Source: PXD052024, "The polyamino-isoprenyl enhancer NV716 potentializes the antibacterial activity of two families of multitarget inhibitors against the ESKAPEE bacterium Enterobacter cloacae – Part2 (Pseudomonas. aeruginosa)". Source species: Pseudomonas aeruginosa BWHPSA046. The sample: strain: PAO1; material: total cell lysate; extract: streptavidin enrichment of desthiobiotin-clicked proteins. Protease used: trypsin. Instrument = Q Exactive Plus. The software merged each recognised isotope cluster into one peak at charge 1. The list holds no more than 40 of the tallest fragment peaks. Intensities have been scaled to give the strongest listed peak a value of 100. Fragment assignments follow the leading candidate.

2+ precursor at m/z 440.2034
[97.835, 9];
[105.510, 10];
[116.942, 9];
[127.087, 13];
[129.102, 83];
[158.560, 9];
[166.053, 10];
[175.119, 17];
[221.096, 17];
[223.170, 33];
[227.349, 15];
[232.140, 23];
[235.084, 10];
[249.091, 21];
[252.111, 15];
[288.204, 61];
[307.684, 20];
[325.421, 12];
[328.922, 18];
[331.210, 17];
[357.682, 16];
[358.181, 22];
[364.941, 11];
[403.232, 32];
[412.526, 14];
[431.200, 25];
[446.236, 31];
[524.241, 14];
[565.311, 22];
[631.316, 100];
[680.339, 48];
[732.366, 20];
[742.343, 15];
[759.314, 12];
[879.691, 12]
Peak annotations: 175.119 y1, 232.140 y2, 331.210 y3, 446.236 y4, 631.316 y6, 732.366 y7, 249.091 b2, 357.682 y7-H2O^2+, 221.096 a2, 431.200 precursor-H2O^2+
Best candidate: M(ox)TGQDVGR [99%]
Mods: oxidation on M1 | Formula: C33H58N12O14S | Theoretical neutral mass: 878.3916 Da | Matched intensity: 35% | Bonds covered: 6 of 7 | Residues whose order the peaks leave open: G3-Q4